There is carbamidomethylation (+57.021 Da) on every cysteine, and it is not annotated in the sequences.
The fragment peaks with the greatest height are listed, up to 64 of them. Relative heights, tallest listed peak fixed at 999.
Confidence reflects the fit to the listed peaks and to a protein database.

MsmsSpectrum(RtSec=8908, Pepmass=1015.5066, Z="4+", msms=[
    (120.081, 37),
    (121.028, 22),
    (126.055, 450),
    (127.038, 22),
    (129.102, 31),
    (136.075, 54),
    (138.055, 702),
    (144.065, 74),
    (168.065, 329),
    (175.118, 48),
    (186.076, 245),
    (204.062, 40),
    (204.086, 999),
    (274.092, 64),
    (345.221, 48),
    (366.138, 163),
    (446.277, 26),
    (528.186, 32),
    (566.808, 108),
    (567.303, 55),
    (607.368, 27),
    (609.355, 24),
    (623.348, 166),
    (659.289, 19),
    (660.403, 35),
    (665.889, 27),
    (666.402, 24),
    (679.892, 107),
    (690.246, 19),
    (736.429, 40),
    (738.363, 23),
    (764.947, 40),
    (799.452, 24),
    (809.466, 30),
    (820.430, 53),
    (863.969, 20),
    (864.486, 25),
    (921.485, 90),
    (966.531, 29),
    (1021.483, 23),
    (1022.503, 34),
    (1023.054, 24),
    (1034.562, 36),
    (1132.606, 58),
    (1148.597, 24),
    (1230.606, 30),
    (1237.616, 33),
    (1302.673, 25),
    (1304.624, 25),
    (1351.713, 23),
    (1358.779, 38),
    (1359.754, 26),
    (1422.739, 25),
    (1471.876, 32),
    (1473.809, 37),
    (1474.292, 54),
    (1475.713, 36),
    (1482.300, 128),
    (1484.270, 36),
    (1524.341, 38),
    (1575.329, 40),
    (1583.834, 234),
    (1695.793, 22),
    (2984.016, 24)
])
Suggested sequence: LSLHRPALEDLLLGSEAN(+1095.40)LTCTLTGLR
P(correct): 90%
Monoisotopic mass: 4057.9876 Da; Intensity explained: 73%
Fragment ions:
138.055 ox HexNAc fragment
144.065 ox HexNAc fragment
168.065 ox HexNAc-2H2O
175.118 y1
186.076 ox HexNAc-H2O
204.086 ox HexNAc
345.221 y3
366.138 ox HexHexNAc
446.277 y4
528.186 ox Hex2HexNAc
566.808 b10++
607.368 b5
623.348 b11++
660.403 y6
679.892 b12++
736.429 b13++
738.363 y14-NH3++
764.947 b14++
799.452 b15-H2O++
820.430 y7
863.969 b16-H2O++
921.485 y8
1034.562 y9
1132.606 b10
1148.597 y10
1358.779 b12
1471.876 b13
1475.713 y14-NH3
1482.300 Y0++
1583.834 Y1++

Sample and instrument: Organism: Homo sapiens. Proteins were cut into peptides with trypsin. Data were collected with HCD fragmentation on LTQ Orbitrap Elite.